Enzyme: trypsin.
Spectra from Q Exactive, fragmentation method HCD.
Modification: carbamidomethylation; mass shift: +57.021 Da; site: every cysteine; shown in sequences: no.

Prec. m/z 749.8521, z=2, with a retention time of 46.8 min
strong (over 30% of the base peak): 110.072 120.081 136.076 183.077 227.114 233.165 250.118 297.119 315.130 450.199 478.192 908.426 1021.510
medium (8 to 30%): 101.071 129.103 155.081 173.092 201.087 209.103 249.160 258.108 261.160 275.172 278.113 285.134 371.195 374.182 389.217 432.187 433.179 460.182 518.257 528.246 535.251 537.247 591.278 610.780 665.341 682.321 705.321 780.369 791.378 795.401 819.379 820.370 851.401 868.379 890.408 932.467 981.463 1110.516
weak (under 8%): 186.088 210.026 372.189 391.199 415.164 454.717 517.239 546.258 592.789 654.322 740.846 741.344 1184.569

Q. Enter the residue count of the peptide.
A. The peptide has 13 residues.

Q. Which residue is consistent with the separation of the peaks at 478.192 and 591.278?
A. Subtraction gives 113.086, which matches the residue mass of leucine or isoleucine (L/I) (113.084).

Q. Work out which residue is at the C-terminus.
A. A, that is, alanine.

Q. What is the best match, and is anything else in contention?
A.
#1 EANYIGADKYFHA, 99%

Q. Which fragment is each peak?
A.
110.072: imm H
120.081: imm F
136.076: imm Y
173.092: a2
183.077: b2-H2O
186.088: int(AN)
201.087: b2
209.103: y2-H2O
227.114: y2
250.118: int(NY-CO)
278.113: int(NY)
285.134: int(FH)
297.119: b3-H2O
315.130: b3
372.189: int(GADK)
374.182: y3
391.199: int(NYI)
450.199: a4
454.717: y8 2+
460.182: b4-H2O
478.192: b4
537.247: y4
591.278: b5
592.789: y10 2+
665.341: y5
705.321: b12 2+
740.846: parent-H2O 2+
741.344: parent-NH3 2+
780.369: y6
851.401: y7
890.408: y8-H2O
908.426: y8
1021.510: y9
1184.569: y10

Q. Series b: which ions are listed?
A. b2, b3, b4, b5 and b12.

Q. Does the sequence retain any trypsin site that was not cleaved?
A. 1 left uncut: after K9.